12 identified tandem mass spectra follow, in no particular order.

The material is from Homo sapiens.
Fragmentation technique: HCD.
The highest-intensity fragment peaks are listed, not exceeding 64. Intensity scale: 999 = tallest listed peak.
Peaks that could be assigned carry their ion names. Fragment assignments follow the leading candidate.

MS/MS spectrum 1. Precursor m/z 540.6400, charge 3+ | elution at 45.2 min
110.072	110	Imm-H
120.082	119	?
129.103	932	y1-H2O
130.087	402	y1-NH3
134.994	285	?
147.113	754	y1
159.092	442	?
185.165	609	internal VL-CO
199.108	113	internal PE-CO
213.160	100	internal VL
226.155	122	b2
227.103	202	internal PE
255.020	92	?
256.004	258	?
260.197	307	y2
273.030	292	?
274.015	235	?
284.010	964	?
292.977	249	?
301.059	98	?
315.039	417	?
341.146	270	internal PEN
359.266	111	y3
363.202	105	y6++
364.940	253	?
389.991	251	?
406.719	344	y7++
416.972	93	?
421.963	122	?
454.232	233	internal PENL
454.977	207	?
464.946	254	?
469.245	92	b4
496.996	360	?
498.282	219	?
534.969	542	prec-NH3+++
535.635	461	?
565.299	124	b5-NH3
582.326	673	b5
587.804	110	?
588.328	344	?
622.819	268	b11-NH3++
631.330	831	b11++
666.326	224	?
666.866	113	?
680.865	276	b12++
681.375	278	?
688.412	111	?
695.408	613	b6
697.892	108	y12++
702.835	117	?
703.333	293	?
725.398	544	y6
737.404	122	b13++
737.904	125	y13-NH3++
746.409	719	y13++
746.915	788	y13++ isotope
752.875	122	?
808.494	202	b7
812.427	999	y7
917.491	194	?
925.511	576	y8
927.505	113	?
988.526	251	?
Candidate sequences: {"KPENLLISHNDVLK": "90%"}
Source protein: Cyclin-dependent kinase-like 5 (CDKL5, O76039) | Position in protein: 137-150 | Species: Homo sapiens

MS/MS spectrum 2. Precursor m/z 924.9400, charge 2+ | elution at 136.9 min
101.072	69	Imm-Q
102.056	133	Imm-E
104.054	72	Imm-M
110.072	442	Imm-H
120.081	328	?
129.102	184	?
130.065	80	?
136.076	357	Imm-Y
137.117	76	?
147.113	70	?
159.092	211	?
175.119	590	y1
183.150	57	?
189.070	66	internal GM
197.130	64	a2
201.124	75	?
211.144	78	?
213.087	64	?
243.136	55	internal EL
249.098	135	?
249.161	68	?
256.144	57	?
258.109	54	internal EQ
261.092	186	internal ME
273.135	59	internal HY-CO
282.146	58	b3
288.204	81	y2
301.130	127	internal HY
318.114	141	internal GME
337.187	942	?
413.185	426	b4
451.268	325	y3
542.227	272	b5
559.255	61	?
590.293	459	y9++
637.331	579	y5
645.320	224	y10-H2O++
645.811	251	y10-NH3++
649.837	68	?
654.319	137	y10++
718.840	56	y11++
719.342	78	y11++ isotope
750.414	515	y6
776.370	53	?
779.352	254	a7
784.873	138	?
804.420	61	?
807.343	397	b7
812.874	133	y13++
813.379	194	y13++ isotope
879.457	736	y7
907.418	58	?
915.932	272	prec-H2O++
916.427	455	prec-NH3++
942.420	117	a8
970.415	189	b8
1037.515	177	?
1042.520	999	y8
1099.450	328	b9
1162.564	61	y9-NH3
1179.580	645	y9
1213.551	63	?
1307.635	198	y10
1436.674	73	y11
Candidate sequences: {"[Gln->pyro-Glu]-QLGMEQHYELGEYIR": "99%"}
Source protein: Prostatic acid phosphatase (ACP3, P15309) | Position in protein: 72-86 | Species: Homo sapiens

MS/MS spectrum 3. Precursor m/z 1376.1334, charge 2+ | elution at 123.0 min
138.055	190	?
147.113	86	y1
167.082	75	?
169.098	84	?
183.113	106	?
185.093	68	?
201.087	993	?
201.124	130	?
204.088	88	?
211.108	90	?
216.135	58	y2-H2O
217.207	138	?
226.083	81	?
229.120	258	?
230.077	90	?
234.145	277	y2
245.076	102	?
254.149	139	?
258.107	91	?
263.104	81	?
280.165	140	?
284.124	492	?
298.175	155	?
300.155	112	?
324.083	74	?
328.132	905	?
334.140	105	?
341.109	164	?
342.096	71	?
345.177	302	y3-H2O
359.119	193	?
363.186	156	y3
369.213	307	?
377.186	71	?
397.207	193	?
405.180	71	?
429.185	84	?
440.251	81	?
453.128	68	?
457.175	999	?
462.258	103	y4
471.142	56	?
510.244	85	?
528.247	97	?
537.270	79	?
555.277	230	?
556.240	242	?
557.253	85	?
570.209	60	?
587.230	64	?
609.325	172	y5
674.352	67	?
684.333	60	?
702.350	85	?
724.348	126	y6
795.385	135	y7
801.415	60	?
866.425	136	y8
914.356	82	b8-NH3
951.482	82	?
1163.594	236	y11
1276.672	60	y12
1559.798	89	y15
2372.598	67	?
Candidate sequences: {"C[Carbamidomethyl]IAEVENDEMPADLPSLAADFVESK as its M+1 isotope": "90%"}
Source protein: Albumin (ALB, P02768) | Position in protein: 313-337 | Species: Homo sapiens

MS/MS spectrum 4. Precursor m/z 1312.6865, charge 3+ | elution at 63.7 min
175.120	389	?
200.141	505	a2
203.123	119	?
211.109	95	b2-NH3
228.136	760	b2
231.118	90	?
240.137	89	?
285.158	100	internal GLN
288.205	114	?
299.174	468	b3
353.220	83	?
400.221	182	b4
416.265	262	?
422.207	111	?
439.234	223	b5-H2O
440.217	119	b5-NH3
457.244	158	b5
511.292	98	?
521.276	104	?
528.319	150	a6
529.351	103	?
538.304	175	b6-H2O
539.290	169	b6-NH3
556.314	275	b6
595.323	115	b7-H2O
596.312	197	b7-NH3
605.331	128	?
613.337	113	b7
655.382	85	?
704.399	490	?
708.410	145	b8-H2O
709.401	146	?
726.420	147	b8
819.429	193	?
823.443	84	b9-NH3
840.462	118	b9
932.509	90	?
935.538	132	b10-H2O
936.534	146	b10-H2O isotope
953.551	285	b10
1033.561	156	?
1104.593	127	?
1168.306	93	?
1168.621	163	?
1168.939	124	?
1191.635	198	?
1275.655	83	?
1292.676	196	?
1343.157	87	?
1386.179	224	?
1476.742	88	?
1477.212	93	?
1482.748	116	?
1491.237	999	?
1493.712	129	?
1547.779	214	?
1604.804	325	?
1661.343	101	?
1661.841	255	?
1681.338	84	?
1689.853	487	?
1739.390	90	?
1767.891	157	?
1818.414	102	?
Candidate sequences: {"NLATGVGLNLPISC[Carbamidomethyl]IQIRNRKGDHANVNAMPRQPNP": "90%"}
Source protein: Protocadherin alpha-C1 (PCDHAC1, Q9H158) | Position in protein: 782-817 | Species: Homo sapiens

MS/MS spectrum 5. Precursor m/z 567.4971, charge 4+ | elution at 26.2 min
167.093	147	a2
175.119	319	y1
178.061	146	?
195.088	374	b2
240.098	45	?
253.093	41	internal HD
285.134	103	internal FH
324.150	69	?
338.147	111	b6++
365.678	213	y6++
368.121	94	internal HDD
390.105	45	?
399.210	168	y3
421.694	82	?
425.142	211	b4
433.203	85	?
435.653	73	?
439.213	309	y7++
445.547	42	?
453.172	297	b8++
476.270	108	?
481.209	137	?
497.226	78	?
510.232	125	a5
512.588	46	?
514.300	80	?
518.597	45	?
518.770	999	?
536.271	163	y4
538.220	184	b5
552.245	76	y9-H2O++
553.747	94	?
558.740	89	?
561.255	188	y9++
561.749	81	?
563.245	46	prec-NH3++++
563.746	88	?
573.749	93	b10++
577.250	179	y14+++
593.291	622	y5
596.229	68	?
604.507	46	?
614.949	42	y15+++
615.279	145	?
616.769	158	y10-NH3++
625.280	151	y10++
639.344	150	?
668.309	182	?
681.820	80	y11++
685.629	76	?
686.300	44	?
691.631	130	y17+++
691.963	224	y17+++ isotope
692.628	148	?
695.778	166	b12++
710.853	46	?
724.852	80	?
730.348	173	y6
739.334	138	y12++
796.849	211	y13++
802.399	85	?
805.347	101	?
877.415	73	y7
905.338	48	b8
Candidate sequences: {"GHDDLHDDLQEDFHGHSHR": "99%"}
Source protein: Zinc transporter SLC39A7 (SLC39A7, Q92504) | Position in protein: 30-48 | Species: Homo sapiens

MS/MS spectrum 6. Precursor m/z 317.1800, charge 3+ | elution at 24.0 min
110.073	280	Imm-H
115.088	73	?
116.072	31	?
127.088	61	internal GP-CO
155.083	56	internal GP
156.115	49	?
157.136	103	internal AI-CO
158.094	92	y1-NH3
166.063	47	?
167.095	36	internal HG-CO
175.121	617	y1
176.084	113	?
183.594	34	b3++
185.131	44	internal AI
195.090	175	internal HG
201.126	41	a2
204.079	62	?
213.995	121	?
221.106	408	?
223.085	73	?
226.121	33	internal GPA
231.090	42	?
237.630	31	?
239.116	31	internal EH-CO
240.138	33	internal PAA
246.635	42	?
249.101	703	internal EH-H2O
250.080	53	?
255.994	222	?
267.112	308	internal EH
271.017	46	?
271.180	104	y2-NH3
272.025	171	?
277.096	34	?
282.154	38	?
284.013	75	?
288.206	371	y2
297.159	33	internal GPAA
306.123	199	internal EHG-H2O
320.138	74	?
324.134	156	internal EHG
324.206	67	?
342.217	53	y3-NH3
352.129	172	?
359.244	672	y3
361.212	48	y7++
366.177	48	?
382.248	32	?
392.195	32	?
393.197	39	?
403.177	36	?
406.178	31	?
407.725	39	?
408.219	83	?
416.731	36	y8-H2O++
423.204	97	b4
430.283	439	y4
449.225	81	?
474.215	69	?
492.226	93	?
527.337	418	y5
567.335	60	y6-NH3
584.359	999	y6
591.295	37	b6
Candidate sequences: {"VEHGPAAIR": "99%"}
Source protein: Arginase-2, mitochondrial (ARG2, P78540) | Position in protein: 42-50 | Species: Homo sapiens

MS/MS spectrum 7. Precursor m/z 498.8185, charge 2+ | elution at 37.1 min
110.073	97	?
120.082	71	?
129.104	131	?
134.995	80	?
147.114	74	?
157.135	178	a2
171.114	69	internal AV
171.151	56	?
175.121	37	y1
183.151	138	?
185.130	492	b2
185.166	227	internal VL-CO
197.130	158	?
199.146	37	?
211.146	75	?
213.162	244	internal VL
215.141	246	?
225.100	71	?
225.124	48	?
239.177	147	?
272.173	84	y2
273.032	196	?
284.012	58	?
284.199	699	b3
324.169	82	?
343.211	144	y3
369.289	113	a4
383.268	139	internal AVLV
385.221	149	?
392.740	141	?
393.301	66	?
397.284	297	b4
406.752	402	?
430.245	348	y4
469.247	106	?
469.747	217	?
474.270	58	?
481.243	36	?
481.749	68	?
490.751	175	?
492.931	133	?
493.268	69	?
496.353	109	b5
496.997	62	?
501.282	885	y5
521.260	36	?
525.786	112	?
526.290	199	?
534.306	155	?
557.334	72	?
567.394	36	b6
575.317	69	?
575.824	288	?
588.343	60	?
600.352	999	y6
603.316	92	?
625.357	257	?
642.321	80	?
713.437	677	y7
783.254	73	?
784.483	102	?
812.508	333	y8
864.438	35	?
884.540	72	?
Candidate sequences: {"LAVLVASAPR": "99%"}
Source protein: Beta-1,3-galactosyltransferase 6 (B3GALT6, Q96L58) | Position in protein: 59-68 | Species: Homo sapiens

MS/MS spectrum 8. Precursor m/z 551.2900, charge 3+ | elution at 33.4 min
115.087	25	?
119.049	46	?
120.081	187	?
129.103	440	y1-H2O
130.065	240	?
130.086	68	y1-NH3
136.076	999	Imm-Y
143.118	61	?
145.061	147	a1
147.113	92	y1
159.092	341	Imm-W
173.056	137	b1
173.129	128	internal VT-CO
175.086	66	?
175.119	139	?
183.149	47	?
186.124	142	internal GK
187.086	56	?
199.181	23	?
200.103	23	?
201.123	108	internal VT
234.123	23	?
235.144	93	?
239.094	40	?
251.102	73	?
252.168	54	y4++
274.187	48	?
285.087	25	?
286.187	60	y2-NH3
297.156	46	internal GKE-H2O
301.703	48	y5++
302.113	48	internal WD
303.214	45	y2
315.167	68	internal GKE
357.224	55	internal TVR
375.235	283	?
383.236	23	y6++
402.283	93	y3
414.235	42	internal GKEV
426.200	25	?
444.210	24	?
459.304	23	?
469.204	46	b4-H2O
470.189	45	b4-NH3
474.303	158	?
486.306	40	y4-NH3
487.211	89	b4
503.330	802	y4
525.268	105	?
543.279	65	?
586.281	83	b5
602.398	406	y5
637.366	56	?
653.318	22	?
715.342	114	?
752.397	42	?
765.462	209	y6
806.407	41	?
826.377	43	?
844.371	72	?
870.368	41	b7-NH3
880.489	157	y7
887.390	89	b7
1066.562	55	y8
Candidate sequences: {"[Carbamyl]-EGKEVWDYVTVRK": "90%"}
Source protein: Retinoid-inducible serine carboxypeptidase (SCPEP1, Q9HB40) | Position in protein: 35-47 | Species: Homo sapiens

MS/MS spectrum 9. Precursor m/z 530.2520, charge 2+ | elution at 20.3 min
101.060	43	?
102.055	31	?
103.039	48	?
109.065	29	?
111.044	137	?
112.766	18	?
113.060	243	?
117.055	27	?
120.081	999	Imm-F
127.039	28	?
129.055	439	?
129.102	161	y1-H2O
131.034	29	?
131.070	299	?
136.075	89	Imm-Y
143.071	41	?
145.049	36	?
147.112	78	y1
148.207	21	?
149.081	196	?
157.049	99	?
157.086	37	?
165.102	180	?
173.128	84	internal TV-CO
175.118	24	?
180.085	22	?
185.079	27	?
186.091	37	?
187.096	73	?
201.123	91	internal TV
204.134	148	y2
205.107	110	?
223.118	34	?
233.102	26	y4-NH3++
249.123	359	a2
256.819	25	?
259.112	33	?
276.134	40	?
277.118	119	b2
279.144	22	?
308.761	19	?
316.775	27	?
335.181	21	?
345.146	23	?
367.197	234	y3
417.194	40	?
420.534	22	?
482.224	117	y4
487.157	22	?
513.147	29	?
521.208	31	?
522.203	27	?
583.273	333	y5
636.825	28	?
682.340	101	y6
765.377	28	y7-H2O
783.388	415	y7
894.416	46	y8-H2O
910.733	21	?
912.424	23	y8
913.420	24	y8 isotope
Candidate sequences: {"FQ[Deamidated]TVTDYGK": "99%"}
Source protein: Apolipoprotein A-II (APOA2, P02652) | Position in protein: 38-46 | Species: Homo sapiens

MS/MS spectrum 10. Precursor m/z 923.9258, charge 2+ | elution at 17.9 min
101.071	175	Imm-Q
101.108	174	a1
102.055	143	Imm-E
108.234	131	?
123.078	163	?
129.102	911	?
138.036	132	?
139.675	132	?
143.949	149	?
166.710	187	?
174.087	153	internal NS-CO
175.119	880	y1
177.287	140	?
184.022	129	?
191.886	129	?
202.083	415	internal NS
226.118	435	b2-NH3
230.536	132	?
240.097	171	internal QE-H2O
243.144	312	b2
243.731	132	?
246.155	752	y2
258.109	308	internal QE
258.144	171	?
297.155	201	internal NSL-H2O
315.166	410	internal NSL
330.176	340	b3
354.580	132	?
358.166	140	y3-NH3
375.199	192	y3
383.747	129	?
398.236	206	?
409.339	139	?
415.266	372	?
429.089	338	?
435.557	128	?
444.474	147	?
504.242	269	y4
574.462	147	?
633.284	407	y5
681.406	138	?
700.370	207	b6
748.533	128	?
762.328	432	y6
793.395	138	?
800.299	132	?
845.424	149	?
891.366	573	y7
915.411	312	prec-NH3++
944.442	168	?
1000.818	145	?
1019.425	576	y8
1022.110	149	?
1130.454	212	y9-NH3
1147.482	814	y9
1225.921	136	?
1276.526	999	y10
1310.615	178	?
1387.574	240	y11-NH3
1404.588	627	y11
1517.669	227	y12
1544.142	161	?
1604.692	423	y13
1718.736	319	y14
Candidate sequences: {"KNSLQEQQEEEEEAR": "99%"}
Source protein: Myosin-10 (MYH10, P35580) | Position in protein: 1345-1359 | Species: Homo sapiens

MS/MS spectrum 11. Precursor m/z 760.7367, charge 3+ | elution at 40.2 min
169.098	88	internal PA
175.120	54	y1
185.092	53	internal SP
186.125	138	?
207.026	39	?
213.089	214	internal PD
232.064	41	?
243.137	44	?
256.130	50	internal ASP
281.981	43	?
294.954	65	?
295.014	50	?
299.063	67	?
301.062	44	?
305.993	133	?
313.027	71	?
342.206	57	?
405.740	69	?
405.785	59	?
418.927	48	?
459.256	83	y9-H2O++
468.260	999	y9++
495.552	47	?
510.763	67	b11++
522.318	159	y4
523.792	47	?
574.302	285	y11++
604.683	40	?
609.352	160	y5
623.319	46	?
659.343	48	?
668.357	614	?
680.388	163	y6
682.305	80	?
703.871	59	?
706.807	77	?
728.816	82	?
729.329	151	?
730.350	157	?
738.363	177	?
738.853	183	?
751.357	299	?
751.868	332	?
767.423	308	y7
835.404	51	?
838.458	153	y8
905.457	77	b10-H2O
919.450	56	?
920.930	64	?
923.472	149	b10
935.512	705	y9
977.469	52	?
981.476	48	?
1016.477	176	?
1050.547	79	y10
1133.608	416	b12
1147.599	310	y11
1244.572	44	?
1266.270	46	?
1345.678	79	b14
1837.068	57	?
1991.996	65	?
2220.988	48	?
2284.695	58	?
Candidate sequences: {"AASPALHSTSPLPDPASASPLHR": "99%"}
Source protein: Down syndrome critical region protein 4 (DSCR4, P56555) | Position in protein: 21-43 | Species: Homo sapiens

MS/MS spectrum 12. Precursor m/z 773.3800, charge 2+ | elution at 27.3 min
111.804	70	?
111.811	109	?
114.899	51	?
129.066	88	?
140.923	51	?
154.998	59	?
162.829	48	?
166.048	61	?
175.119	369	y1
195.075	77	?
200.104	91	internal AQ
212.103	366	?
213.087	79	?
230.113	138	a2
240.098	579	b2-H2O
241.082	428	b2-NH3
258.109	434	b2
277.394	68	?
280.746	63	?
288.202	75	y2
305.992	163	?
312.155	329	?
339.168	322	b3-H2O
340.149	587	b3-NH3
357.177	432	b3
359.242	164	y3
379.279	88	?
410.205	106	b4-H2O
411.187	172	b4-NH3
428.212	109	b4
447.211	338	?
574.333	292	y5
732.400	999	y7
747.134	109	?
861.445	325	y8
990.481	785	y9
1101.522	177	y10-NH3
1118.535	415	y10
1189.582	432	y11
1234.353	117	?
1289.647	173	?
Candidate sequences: {"QEVAQEEGTSQALR": "99%"}
Source protein: Centrosomal protein of 85 kDa (CEP85, Q6P2H3) | Position in protein: 602-615 | Species: Homo sapiens